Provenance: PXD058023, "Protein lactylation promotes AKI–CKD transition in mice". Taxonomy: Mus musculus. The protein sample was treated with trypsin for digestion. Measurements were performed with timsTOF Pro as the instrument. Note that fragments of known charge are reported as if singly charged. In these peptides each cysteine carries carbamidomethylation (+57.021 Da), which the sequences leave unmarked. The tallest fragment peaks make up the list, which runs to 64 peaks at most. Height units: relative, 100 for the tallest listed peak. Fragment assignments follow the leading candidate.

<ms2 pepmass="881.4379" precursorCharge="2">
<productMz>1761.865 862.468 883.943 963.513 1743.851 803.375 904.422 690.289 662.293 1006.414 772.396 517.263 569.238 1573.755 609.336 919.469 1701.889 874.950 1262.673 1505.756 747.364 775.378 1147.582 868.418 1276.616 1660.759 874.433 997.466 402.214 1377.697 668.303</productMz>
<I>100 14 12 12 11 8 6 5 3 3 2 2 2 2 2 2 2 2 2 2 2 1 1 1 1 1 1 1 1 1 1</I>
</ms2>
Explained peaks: y4 (609.336) | y5 (772.396) | y6 (919.469) | y8 (1147.582) | y9 (1276.616) | p (1761.865)
Top candidate: EKDLEDLFYK[hydroxyisobutyryl]YGR (40%); something else (60%)